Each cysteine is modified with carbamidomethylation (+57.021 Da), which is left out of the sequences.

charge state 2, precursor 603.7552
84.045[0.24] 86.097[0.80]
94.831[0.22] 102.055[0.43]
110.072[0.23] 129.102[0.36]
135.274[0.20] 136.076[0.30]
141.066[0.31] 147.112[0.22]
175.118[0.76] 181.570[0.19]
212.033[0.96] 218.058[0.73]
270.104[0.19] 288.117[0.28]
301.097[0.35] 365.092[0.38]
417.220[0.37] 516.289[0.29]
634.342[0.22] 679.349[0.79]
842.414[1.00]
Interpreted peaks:
- y_1 +R, 175.12
- y_3 +NQ, 417.22
- y_4 +V, 516.29
- y_5 +Y, 679.35
- y_6 +Y, 842.41
- b_2 +CG, 218.06
- b_3 +M(ox), 365.09
- b_3-CH4SO, 301.10
- Imm-Q-NH3, 84.05
- Imm-Y, 136.08
Ranked matches:
#1 CGM(ox)YYVNQR (high, 99%)
Modified residues: oxidation on M3; Elemental formula: C50H75N15O16S2; Error: +0.1 ppm; Backbone bonds with an ion: 6 of 8; Measured neutral mass: 1205.496 Da; Order taken from the database: C1-G2, N7-Q8

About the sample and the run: The sample: organism: human gut metagenome; material: feces. Enzyme: trypsin. The instrument in this experiment was Q Exactive HF.